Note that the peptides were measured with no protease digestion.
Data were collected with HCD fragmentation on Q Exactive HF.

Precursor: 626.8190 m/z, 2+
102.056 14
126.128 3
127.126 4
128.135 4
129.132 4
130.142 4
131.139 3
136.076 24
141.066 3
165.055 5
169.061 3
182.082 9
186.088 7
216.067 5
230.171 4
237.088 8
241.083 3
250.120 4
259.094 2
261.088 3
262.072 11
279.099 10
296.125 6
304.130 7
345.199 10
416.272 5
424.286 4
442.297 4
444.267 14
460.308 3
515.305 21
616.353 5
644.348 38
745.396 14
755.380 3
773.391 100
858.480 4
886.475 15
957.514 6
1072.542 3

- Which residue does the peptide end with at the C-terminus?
  The residue is tyrosine (Y).

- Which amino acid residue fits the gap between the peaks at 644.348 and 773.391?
  The peaks are 129.043 apart, matching glutamate (E) with residue mass 129.043.

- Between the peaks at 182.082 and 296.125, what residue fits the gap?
  With a residue mass of 114.043, asparagine (N) matches the gap of 114.043.

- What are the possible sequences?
  LKCVEAEIANY
Conf.: very strong, 98%

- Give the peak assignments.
  773.391	b_7+
644.348	b_6+
136.076	imm. Y
886.475	b_8+
745.396	a_7+
102.056	imm. E
444.267	b_4+
279.099	y_2-NH3+
345.199	b_3+
182.082	y_1+
186.088	int. AN
296.125	y_2+
957.514	b_9+
616.353	a_6+
416.272	a_4+
858.480	a_8+
755.380	b_7-H2O+

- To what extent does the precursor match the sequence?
  Theory gives m/z 626.8157; the error is then +5.2 ppm.

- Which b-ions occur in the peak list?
  b3, b4, b6, b7, b8 and b9.

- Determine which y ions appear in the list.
  y1 and y2.

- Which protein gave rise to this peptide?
  Ubiquitin carboxyl-terminal hydrolase BAP1 (BAP1, Q92560), residues 636 to 646.